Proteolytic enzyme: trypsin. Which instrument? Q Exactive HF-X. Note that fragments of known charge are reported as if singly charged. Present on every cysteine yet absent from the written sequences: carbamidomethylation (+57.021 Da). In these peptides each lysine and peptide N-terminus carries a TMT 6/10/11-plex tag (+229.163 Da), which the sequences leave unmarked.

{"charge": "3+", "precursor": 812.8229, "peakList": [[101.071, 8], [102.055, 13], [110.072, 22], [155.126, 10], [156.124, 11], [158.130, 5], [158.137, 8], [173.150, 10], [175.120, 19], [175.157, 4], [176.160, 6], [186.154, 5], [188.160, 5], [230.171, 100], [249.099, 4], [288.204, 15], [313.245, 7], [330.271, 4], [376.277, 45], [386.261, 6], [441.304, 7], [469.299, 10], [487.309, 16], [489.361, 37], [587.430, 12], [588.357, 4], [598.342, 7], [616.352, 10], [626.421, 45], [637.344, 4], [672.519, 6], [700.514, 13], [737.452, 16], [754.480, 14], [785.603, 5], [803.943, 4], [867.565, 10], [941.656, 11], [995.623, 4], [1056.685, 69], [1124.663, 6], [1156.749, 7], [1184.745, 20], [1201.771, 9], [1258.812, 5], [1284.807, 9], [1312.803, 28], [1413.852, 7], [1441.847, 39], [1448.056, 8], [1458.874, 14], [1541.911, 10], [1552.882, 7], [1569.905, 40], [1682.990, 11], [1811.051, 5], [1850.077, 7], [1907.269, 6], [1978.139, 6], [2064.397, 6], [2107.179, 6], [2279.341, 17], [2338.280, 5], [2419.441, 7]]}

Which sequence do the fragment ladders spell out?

In neutral form, the 3+ precursor at m/z 812.8229 has a mass of 2435.447 Da.

Beginning at water plus a proton (19.018), read the y ions from the C-terminus:
y1 376.277: +357.259 = K(+229.16)
y2 489.361: +113.084 = L/I
y3 626.421: +137.060 = H
y4 754.480: +128.059 = Q
y5 867.565: +113.085 = L/I
y6 995.623: +128.058 = Q
y7 1124.663: +129.040 = E
Delta (MH+ - last y): 1311.79 = a gap that this step does not resolve

b series (read from the N-terminus; start 1.007, a proton):
b1 587.430: +586.423 = K(+229.16) with the terminal +229.16
b2 700.514: +113.084 = L/I
b4 941.656: +241.142 = tentatively L/I + Q, order unknown
b5 1056.685: +115.029 = D
b6 1184.745: +128.060 = Q
b7 1312.803: +128.058 = Q
b8 1441.847: +129.044 = E
b9 1569.905: +128.058 = Q
b10 1682.990: +113.085 = L/I
b11 1811.051: +128.061 = Q
Last b ion to MH+ minus water: 607.39 = a gap that this step does not resolve

Reading, N- to C-terminus: KL[241.142 Da]DQQEQLQHLK (unresolved stretches are given as masses). I and L are not distinguished.

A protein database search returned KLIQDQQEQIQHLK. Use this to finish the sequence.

IQ accounts for the 241.142 gap (calc. 241.143).
The whole peptide comes to 2435.447 Da, against 2435.447 measured.

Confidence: 0.99
Assigned peaks: y1 = 376.277; y2 = 489.361; y3 = 626.421; y4 = 754.480; y5 = 867.565; y6 = 995.623; y7 = 1124.663; b1 = 587.430; b2 = 700.514; b4 = 941.656; b5 = 1056.685; b6 = 1184.745; b7 = 1312.803; b8 = 1441.847; b9 = 1569.905; b10 = 1682.990; b11 = 1811.051; y4-17 = 737.452; b9-17 = 1552.882; a2 = 672.519; a3 = 785.603; a6 = 1156.749; a7 = 1284.807; a8 = 1413.852; a9 = 1541.911; imm. Q = 101.071; imm. E = 102.055; imm. H = 110.072; intact tag = 230.171